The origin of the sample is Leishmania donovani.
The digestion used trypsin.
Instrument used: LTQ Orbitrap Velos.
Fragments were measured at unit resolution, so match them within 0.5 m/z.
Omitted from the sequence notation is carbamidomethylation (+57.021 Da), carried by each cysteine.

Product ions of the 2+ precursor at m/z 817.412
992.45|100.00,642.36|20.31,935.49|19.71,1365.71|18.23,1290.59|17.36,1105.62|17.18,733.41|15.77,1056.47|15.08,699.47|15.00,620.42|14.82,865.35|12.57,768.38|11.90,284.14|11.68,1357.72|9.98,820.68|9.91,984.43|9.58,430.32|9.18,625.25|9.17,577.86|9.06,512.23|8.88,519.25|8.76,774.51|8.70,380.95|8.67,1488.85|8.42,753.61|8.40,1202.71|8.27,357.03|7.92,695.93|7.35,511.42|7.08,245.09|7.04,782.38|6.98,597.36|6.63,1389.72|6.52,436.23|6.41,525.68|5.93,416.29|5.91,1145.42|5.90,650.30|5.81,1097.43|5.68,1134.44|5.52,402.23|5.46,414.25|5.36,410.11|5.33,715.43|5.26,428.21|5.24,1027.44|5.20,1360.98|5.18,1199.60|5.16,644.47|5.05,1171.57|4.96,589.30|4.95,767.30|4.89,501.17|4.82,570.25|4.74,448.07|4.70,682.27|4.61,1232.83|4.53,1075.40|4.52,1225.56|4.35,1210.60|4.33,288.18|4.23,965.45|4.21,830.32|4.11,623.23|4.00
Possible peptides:
- LMVGQLGDSLTAEDGK (prob. 99%)
Modified residues: none | Chemical formula: C68H116N18O26S | Share of listed intensity explained: 47% | Backbone bonds with an ion: 8 of 15 | Protein match: Endoribonuclease L-PSP (Pb5), putative (CGC20_18475, A0A3Q8ICF3) | Order taken from the database: L1-M2, G4-Q5, D8-S9, A12-K16
Fragment matches: y10 (992.45), b6 (642.36), y9 (935.49), y13 (1290.59), y11 (1105.62), y7 (733.41), b7 (699.47), y6 (620.42), y4-H2O (430.32), b6-NH3 (625.25), b5-NH3 (512.23), y5 (519.25), b5-H2O (511.42), b2 (245.09), y14 (1389.72), y7-H2O (715.43), b7-NH3 (682.27)